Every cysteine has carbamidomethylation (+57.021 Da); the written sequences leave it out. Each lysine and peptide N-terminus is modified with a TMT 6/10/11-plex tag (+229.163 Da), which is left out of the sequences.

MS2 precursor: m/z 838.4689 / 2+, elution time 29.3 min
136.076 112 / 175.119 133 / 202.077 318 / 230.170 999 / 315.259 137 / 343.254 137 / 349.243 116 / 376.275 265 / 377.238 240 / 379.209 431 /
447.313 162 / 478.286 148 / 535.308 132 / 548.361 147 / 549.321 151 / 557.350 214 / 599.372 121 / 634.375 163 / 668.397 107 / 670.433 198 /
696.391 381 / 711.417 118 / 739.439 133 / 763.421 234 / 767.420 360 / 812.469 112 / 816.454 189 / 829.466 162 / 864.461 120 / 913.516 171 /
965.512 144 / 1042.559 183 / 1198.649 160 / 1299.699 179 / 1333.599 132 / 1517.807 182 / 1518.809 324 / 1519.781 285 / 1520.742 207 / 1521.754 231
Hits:
* FTGVETTYTAK (99%)
Elemental formula: C71[13C]8H124N14[15N]2O23
Calculated mass: 1674.9234 Da
Precursor error: -0.1 ppm
Matched intensity: 48%
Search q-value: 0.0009
Fragment annotation: 230.170 cleaved tag, 376.275 y1, 377.238 b1, 763.421 b5, 1042.559 y7, 1299.699 y10, 913.516 y6, 634.375 b4, 447.313 y2, 829.466 parent-H2O(2+), 1198.649 y9, 478.286 b2, 548.361 y3, 965.512 b7, 535.308 b3, 864.461 b6, 711.417 y4, 349.243 a1, 812.469 y5, 136.076 immonium Y

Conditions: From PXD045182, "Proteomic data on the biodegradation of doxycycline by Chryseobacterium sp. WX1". Organism: Chryseobacterium sp. P567. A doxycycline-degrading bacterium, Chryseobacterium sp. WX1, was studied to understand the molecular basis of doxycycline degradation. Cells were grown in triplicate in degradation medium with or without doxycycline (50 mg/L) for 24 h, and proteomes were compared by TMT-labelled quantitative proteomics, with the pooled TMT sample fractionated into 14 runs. Sample conditions: strain: WX1; material: cells; time: 24 h; medium: doxycycline degradation medium. Proteins were digested with trypsin. The spectra come from Orbitrap Exploris 480, and fragmentation was by HCD.